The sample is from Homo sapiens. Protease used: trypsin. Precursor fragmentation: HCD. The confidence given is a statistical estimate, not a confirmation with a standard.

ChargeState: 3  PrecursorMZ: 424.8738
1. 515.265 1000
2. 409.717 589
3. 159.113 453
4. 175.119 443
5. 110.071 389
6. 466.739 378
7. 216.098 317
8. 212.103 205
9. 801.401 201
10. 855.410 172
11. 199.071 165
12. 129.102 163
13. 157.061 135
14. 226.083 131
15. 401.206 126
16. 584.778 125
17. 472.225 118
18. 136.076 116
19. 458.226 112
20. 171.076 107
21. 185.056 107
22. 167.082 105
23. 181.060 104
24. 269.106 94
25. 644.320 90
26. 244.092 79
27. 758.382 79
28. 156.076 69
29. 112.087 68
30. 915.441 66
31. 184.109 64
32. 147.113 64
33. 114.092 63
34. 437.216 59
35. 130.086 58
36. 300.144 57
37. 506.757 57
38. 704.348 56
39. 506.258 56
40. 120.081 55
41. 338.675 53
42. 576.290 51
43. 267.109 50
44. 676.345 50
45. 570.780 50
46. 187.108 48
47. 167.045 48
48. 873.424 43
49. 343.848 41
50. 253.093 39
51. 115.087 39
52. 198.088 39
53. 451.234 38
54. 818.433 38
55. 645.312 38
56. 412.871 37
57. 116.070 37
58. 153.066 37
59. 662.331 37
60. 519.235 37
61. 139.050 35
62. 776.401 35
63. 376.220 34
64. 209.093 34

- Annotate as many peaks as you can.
  y1 +R (175.119); y3 +FD (437.216); y6 +PQR (818.433); y6^2+ (409.717); y7^2+ +N (466.739); y8^2+ +P (515.265); y8^3+ (343.848); b2 +NE (244.092); y4-NH3 (576.290); y5-NH3 (704.348); y6-NH3 (801.401); y6-NH3^2+ (401.206); y7-NH3 (915.441); y7-NH3^2+ (458.226); y8-H2O^2+ (506.258); y9-H2O^2+ (570.780); b2-H2O (226.083); a2 (216.098); internal-PN-CO (184.109); internal-PN (212.103); internal-PQRFD (644.320); imm R-NH3 (112.087); imm F (120.081); y8-H2O^2+ M+1 (506.757)

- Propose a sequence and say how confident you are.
  - NEPNPQRFDR	near certain, 99%